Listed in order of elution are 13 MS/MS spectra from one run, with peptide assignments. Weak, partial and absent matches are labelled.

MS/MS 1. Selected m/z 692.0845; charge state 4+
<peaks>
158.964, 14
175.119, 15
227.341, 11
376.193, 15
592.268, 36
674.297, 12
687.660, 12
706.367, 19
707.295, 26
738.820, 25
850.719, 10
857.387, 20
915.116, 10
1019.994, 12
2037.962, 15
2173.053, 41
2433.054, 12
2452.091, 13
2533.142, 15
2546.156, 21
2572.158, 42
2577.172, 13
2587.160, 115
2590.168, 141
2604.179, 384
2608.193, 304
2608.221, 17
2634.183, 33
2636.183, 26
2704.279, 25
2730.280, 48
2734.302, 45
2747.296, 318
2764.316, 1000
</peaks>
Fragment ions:
m/z 175.119: y1
m/z 376.193: y3
m/z 592.268: y5
m/z 707.295: y6
m/z 674.297: y12^2
m/z 738.820: y13^2
m/z 2037.962: y15
Top candidate: (tmtpro)-QASDK(tmtpro)EERPSQGDDSENSR + a sodium ion in place of a proton (+21.982 Da) (site open)
Conf.: 0.40
Observed mass: 2764.309 Da

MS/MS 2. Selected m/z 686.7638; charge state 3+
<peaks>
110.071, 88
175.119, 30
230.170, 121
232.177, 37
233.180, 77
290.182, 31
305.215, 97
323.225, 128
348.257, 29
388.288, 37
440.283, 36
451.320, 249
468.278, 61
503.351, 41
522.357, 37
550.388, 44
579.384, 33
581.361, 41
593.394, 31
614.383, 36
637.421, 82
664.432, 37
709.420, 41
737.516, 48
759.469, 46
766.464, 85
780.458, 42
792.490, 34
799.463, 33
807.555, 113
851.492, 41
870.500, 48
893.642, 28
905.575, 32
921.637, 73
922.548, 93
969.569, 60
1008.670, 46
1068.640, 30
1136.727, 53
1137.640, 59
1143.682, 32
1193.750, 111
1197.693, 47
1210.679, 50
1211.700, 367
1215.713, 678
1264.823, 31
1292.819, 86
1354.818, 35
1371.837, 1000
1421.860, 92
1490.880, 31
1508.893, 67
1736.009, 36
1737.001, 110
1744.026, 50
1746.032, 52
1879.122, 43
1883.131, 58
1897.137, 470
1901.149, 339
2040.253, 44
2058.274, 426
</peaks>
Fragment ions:
m/z 451.320: y1
m/z 550.388: y2
m/z 637.421: y3
m/z 766.464: y4
m/z 922.548: y6
m/z 1137.640: y8
m/z 737.516: b1
m/z 921.637: b3
m/z 1008.670: b4
m/z 1136.727: b5
m/z 1193.750: b6
m/z 1292.819: b7
m/z 1421.860: b8
m/z 1508.893: b9
m/z 1490.880: b9-H2O
m/z 893.642: a3
m/z 1264.823: a7
m/z 2058.274: prec
m/z 305.215: cleaved tag
Top candidate: (tmtpro)-K(tmtpro)AISQGVESVK(tmtpro)
Conf.: 0.99
Calculated monoisotopic mass: 2057.2666 Da
Explained intensity: 27%
Observed mass: 2057.270 Da

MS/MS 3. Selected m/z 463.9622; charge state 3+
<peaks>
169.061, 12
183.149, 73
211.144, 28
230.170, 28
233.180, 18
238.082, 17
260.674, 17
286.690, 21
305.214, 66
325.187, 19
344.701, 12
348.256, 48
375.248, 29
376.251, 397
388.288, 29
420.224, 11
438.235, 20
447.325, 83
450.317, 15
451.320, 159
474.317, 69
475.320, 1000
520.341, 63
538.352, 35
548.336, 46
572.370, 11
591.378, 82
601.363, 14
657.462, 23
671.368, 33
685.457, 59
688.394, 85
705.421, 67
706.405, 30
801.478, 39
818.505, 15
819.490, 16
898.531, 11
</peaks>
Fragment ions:
m/z 451.320: y1
m/z 520.341: y2
m/z 260.674: y2^2
m/z 591.378: y3
m/z 705.421: y4
m/z 818.505: y5
m/z 376.251: b1
m/z 475.320: b2
m/z 572.370: b3
m/z 685.457: b4
m/z 688.394: y4-NH3
m/z 344.701: y4-NH3^2
m/z 801.478: y5-NH3
m/z 898.531: y6-NH3
m/z 348.256: a1
m/z 447.325: a2
m/z 657.462: a4
m/z 183.149: internal PL-CO
m/z 211.144: internal PL
m/z 325.187: internal PLN
m/z 305.214: cleaved tag
Top candidate: (tmtpro)-AVPLNAS(-h2o)K(tmtpro)
Conf.: 0.90
Calculated monoisotopic mass: 1388.8637 Da
Explained intensity: 84%
Observed mass: 1388.865 Da

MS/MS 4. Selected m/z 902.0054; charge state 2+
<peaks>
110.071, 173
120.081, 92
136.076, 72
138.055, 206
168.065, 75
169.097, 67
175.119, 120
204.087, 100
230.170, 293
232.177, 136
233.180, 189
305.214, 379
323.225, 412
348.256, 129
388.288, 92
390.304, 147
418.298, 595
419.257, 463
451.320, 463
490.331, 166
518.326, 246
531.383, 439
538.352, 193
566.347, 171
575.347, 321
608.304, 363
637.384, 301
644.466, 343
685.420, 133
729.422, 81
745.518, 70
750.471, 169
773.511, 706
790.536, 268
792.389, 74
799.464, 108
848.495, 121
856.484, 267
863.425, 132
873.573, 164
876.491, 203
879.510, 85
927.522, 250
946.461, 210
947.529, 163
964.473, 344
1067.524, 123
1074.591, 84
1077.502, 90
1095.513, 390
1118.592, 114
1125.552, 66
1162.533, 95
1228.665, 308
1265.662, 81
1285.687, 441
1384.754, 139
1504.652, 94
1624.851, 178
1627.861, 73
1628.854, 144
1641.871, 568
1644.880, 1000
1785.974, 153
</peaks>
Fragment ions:
m/z 451.320: y1
m/z 538.352: y2
m/z 685.420: y3
m/z 799.464: y4
m/z 856.484: y5
m/z 927.522: y6
m/z 1074.591: y7
m/z 1228.665: y9
m/z 1285.687: y10
m/z 1384.754: y11
m/z 419.257: b1
m/z 518.326: b2
m/z 575.347: b3
m/z 729.422: b5
m/z 876.491: b6
m/z 947.529: b7
m/z 1118.592: b9
m/z 1265.662: b10
m/z 490.331: a2
m/z 848.495: a6
m/z 120.081: immonium F
m/z 305.214: cleaved tag
Top candidate: (tmtpro)-NVGPGFAGNFSK(tmtpro)
Conf.: 0.99
Calculated monoisotopic mass: 1801.9972 Da
Explained intensity: 33%
Observed mass: 1801.996 Da

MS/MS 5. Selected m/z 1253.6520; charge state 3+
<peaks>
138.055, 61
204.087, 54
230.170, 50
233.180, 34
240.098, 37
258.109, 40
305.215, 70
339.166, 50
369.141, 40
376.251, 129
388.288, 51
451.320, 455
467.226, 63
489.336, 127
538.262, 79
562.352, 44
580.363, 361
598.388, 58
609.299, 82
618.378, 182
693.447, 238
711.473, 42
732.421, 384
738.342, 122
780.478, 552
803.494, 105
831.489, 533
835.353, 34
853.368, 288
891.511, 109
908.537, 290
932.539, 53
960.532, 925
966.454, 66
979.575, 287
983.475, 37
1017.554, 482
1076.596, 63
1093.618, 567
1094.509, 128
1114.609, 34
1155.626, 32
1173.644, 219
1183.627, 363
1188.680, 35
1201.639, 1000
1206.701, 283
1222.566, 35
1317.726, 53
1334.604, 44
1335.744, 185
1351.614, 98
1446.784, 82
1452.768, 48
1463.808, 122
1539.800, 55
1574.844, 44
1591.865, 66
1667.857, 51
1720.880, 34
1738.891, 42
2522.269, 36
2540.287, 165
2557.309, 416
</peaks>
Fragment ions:
m/z 451.320: y1
m/z 580.363: y2
m/z 693.447: y3
m/z 780.478: y4
m/z 908.537: y5
m/z 979.575: y6
m/z 1093.618: y7
m/z 1206.701: y8
m/z 1335.744: y9
m/z 1463.808: y10
m/z 1591.865: y11
m/z 2557.309: y21
m/z 376.251: b1
m/z 489.336: b2
m/z 618.378: b3
m/z 732.421: b4
m/z 831.489: b5
m/z 960.532: b6
m/z 1017.554: b7
m/z 1114.609: b8
m/z 1201.639: b9
m/z 1452.768: b12
m/z 1539.800: b13
m/z 1667.857: b14
m/z 1738.891: b15
m/z 562.352: y2-H2O
m/z 891.511: y5-NH3
m/z 1076.596: y7-NH3
m/z 1317.726: y9-H2O
m/z 1446.784: y10-NH3
m/z 1574.844: y11-NH3
m/z 2540.287: y21-NH3
m/z 1183.627: b9-H2O
m/z 1720.880: b15-H2O
m/z 803.494: a5
m/z 932.539: a6
m/z 1173.644: a9
m/z 240.098: internal QE-H2O
m/z 258.109: internal QE
m/z 339.166: internal GPSP
m/z 467.226: internal PPGSQ
m/z 538.262: internal PPGSQA
m/z 305.215: cleaved tag
Top candidate: (tmtpro)-ALENVEGPSPPGSQAAEDLQQEINAQSLEK(tmtpro) as its M+1 isotope
Conf.: 0.99
Calculated monoisotopic mass: 3756.9303 Da
Explained intensity: 87%
Observed mass: 3757.934 Da (M+1 peak)

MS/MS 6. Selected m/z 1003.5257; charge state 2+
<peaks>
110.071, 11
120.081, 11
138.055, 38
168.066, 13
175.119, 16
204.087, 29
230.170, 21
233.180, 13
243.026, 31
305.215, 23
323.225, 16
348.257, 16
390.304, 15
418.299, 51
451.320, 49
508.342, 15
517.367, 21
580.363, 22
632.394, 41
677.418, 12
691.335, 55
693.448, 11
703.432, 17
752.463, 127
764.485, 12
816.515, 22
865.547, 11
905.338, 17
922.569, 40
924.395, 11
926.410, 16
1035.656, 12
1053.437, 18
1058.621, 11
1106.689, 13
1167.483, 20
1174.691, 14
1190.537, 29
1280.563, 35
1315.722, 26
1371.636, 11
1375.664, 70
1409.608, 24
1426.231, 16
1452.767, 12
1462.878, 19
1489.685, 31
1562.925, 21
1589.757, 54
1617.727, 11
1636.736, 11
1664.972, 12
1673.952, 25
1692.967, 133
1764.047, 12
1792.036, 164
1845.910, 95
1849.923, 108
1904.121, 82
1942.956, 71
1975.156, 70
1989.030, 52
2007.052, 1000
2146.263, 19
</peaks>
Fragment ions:
m/z 175.119: y1
m/z 691.335: y5
m/z 1190.537: y10
m/z 1489.685: y13
m/z 418.299: b1
m/z 517.367: b2
m/z 632.394: b3
m/z 703.432: b4
m/z 816.515: b5
m/z 1058.621: b7
m/z 1315.722: b10
m/z 390.304: a1
m/z 305.215: cleaved tag
Top candidate: (tmtpro)-IVDAINQAADC(cam)WGIR
Conf.: 0.90
Calculated monoisotopic mass: 2005.0376 Da
Explained intensity: 12%
Observed mass: 2005.037 Da

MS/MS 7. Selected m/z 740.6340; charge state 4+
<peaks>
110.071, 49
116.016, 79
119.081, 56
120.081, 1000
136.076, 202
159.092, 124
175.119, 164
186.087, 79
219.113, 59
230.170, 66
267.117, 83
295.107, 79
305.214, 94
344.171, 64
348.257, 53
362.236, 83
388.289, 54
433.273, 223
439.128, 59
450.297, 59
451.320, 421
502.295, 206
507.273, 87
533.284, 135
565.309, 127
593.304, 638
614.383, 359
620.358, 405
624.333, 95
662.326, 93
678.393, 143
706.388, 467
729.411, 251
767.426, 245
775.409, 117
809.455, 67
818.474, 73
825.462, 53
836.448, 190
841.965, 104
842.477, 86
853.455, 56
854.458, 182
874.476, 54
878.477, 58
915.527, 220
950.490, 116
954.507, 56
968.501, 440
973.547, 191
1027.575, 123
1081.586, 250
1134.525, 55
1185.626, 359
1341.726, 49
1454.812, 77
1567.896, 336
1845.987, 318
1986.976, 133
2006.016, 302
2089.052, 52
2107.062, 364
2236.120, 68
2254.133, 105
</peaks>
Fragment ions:
m/z 175.119: y1
m/z 533.284: y4
m/z 662.326: y5
m/z 775.409: y6
m/z 874.476: y7
m/z 973.547: y8
m/z 1185.626: y10
m/z 1341.726: y11
m/z 1454.812: y12
m/z 1567.896: y13
m/z 841.965: y14^2
m/z 1845.987: y15
m/z 2006.016: y16
m/z 2107.062: y17
m/z 2254.133: y18
m/z 362.236: b1
m/z 433.273: b2
m/z 593.304: b3
m/z 706.388: b4
m/z 853.455: b5
m/z 954.507: b6
m/z 1986.976: b14
m/z 344.171: y2-NH3
m/z 2089.052: y17-H2O
m/z 2236.120: y18-H2O
m/z 565.309: a3
m/z 678.393: a4
m/z 825.462: a5
m/z 439.128: internal C(cam)YD
m/z 120.081: immonium F
m/z 136.076: immonium Y
m/z 159.092: immonium W
m/z 305.214: cleaved tag
Top candidate: (tmtpro)-GAC(cam)LFTC(cam)YDLLRPDVVLETAWR
Conf.: 0.99
Calculated monoisotopic mass: 2958.5057 Da
Explained intensity: 58%
Observed mass: 2958.507 Da

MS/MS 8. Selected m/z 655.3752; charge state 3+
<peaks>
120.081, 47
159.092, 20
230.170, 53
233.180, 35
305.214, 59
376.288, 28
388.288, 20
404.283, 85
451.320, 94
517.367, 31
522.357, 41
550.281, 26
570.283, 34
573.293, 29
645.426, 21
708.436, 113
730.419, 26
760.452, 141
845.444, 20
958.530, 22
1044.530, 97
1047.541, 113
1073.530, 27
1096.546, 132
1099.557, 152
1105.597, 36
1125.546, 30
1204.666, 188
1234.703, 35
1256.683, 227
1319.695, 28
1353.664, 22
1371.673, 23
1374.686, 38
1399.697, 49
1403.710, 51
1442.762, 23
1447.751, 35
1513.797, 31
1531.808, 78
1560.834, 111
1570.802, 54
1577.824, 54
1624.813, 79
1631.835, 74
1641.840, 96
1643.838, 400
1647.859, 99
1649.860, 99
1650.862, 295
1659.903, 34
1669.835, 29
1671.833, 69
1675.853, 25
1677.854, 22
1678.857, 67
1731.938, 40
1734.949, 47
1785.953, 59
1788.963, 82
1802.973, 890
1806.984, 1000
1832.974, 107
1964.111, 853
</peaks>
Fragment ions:
m/z 451.320: y1
m/z 522.357: y2
m/z 708.436: y3
m/z 845.444: y4
m/z 958.530: y5
m/z 1105.597: y6
m/z 1204.666: y7
m/z 1319.695: y8
m/z 1447.751: y9
m/z 1560.834: y10
m/z 404.283: b1
m/z 517.367: b2
m/z 645.426: b3
m/z 760.452: b4
m/z 1256.683: b8
m/z 1442.762: b9
m/z 1513.797: b10
m/z 376.288: a1
m/z 1964.111: prec
m/z 120.081: immonium F
m/z 159.092: immonium W
m/z 305.214: cleaved tag
Top candidate: (tmtpro)-VLQDVFLDWAK(tmtpro) + a sodium ion in place of a proton (+21.982 Da) (site open)
Conf.: 0.90
Observed mass: 1963.104 Da

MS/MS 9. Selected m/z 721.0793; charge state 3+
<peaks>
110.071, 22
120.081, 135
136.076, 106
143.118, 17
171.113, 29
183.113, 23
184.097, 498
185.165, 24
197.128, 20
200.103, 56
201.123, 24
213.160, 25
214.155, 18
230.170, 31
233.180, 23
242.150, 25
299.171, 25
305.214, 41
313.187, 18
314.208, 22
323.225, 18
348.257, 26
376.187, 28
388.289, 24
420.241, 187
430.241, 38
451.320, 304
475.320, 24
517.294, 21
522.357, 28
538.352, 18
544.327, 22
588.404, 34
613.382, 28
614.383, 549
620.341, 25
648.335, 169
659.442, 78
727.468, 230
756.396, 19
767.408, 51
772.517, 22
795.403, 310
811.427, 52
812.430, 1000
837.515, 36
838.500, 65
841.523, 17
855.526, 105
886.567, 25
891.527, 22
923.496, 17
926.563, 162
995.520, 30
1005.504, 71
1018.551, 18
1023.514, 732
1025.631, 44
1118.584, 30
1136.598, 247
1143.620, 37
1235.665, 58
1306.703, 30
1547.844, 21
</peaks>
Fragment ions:
m/z 451.320: y1
m/z 614.383: y2
m/z 727.468: y3
m/z 855.526: y4
m/z 926.563: y5
m/z 1025.631: y6
m/z 420.241: b1
m/z 517.294: b2
m/z 648.335: b3
m/z 795.403: b4
m/z 1023.514: b5
m/z 1136.598: b6
m/z 1235.665: b7
m/z 1306.703: b8
m/z 1547.844: b10
m/z 837.515: y4-H2O
m/z 838.500: y4-NH3
m/z 1005.504: b5-H2O
m/z 1118.584: b6-H2O
m/z 620.341: a3
m/z 767.408: a4
m/z 995.520: a5
m/z 143.118: internal VA-CO
m/z 171.113: internal VA
m/z 185.165: internal LV-CO
m/z 200.103: internal AQ
m/z 213.160: internal LV
m/z 214.155: internal QL-CO
m/z 242.150: internal QL
m/z 299.171: internal VAQ
m/z 313.187: internal AQL
m/z 376.187: internal FK(succ)
m/z 120.081: immonium F
m/z 136.076: immonium Y
m/z 305.214: cleaved tag
Top candidate: (tmtpro)-DPMFK(succ)LVAQLYK(tmtpro)
Conf.: 0.90
Calculated monoisotopic mass: 2160.2150 Da
Explained intensity: 64%
Observed mass: 2160.216 Da

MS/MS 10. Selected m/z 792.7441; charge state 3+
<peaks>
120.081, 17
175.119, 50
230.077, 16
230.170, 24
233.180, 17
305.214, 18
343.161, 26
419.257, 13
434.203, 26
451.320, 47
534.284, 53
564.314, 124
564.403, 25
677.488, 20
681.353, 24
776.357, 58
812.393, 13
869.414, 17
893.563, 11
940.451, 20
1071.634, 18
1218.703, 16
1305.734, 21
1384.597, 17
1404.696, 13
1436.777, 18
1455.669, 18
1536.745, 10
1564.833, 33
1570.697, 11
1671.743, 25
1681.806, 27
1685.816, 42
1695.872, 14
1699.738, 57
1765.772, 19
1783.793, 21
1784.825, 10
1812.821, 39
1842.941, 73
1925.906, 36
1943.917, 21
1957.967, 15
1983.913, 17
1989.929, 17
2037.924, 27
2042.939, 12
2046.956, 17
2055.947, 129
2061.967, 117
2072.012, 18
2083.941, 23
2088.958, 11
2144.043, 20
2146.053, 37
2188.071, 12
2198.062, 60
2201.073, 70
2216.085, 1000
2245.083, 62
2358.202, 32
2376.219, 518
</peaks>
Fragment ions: none made
Top candidate: none found
Observed mass: 2375.210 Da

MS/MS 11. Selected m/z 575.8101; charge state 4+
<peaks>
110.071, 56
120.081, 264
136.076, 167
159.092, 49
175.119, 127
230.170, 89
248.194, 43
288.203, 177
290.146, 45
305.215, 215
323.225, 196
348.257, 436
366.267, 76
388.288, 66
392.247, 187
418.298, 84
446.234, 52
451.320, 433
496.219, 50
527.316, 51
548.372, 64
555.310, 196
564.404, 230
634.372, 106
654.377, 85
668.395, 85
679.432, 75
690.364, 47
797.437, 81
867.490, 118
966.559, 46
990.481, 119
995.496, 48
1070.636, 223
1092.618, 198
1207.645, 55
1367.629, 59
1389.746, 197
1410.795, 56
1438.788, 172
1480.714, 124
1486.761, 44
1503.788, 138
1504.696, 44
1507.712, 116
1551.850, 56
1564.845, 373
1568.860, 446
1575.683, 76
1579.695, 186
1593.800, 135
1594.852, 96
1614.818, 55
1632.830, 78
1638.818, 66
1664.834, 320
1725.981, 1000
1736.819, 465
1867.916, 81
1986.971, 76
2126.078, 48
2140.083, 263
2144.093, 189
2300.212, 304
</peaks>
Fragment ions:
m/z 451.320: y1
m/z 564.404: y2
m/z 1389.746: y9
m/z 1503.788: y10
m/z 1632.830: y11
m/z 392.247: b1
m/z 555.310: b2
m/z 668.395: b3
m/z 797.437: b4
m/z 1736.819: b12
m/z 1486.761: y10-NH3
m/z 1614.818: y11-H2O
m/z 527.316: a2
m/z 2300.212: prec
m/z 120.081: immonium F
m/z 136.076: immonium Y
m/z 305.215: cleaved tag
Top candidate: (tmtpro)-SYLENPAFMLLDLK(tmtpro), carrying a calcium ion in place of two protons (+37.947 Da) at an undetermined site
Conf.: 0.90
Observed mass: 2299.211 Da

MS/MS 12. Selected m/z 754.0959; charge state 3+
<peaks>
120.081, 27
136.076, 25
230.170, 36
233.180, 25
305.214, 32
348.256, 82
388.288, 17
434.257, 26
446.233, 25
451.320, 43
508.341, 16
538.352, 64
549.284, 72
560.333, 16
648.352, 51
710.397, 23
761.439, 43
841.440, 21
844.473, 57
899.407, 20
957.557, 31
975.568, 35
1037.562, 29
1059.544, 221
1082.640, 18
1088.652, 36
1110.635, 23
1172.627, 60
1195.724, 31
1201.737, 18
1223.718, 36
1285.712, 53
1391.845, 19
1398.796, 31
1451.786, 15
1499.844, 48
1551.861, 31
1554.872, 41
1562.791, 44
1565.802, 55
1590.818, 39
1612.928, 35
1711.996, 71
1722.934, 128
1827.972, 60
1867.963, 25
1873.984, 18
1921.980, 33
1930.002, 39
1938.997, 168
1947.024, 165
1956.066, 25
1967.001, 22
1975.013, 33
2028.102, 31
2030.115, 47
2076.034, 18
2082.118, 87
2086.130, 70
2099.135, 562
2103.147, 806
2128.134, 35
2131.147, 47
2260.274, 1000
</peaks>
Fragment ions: none made
Top candidate: unassigned
Observed mass: 2259.266 Da

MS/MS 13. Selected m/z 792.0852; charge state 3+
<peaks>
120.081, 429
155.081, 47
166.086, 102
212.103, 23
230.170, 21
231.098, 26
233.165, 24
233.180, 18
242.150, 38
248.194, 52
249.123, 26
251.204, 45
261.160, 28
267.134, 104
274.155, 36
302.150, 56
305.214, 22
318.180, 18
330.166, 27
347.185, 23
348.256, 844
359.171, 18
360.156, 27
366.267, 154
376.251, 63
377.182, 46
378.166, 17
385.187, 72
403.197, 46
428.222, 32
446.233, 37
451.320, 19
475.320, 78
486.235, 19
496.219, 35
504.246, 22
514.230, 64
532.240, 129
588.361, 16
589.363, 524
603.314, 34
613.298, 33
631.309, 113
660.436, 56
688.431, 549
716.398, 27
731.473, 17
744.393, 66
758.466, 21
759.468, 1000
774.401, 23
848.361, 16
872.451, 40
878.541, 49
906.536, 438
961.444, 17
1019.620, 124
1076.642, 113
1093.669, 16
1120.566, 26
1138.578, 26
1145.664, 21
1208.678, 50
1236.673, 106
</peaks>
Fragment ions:
m/z 166.086: y1
m/z 267.134: y2
m/z 1138.578: y10
m/z 376.251: b1
m/z 475.320: b2
m/z 589.363: b3
m/z 688.431: b4
m/z 759.468: b5
m/z 906.536: b6
m/z 1019.620: b7
m/z 1076.642: b8
m/z 1236.673: b9
m/z 249.123: y2-H2O
m/z 377.182: y3-H2O
m/z 378.166: y3-NH3
m/z 1120.566: y10-H2O
m/z 348.256: a1
m/z 660.436: a4
m/z 731.473: a5
m/z 878.541: a6
m/z 1208.678: a9
m/z 155.081: internal PG
m/z 231.098: internal TE
m/z 233.165: internal FL-CO
m/z 242.150: internal LQ
m/z 261.160: internal FL
m/z 302.150: internal PGF
m/z 318.180: internal VAF
m/z 330.166: internal TEV
m/z 403.197: internal PGFT
m/z 532.240: internal PGFTE
m/z 631.309: internal PGFTEV
m/z 120.081: immonium F
m/z 305.214: cleaved tag
Top candidate: (tmtpro)-AVNVAFLGC(cam)PGFTEVLQTF
Conf.: 0.99
Calculated monoisotopic mass: 2373.2363 Da
Explained intensity: 84%
Observed mass: 2373.234 Da

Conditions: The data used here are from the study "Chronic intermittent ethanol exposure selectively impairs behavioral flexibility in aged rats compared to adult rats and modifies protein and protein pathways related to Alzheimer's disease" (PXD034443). The sample was obtained from Rattus norvegicus. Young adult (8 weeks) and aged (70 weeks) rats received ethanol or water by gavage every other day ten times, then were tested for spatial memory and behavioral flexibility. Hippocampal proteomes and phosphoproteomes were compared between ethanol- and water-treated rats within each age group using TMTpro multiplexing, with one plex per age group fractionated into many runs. Sample conditions: material: hippocampus; time: aged (70 weeks old at start); tmt mix: ethanol gavage and water gavage rats; fraction: 13. Digestion was done with trypsin. The instrument used was Q Exactive HF.